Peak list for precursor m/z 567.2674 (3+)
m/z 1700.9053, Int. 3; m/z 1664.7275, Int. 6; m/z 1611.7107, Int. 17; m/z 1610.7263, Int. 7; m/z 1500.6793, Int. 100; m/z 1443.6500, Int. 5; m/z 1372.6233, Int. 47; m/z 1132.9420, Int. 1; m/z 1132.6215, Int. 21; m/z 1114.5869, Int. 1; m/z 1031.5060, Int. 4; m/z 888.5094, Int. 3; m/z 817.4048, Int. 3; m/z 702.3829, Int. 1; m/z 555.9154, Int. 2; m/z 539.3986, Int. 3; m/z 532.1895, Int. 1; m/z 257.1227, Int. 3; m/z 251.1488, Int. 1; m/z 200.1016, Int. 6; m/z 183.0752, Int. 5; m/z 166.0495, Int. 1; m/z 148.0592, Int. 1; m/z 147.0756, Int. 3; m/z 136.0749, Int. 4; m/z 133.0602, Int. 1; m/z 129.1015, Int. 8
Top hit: AQGAPEDVDDRRELE 99%
PTMs: none; Theoretical neutral mass: 1698.7809 Da; Matched intensity: 77%; Bond coverage: 7 of 14; Source protein: Neuropeptide-Like Protein (nlp-9, H2KZL2); Residues: 29-43; Residues whose order the peaks leave open: A1-Q2, P5-D7, V8-D9, R11-L14
Peak assignments: y1 = 148.06; b2-NH3 = 183.08; b2 = 200.10; b3 = 257.12; y5 = 702.38; y6 = 817.40; y8 = 1031.51; y11 = 1372.62; y12 = 1443.65; y13 = 1500.68; y14-H2O = 1610.73; y14-NH3 = 1611.71

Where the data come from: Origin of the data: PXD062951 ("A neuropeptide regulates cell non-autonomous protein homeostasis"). Sample origin: Caenorhabditis elegans. Sample details: material: whole worms (adult hermaphrodites); time: day 2 of adulthood; medium: liquid culture with E. coli OP50; extract: methanol/water/acetic acid peptide extract, delipidated, size-excluded, C18 desalted. Sample preparation did not include digestion with a protease. Instrument of acquisition: Q Exactive.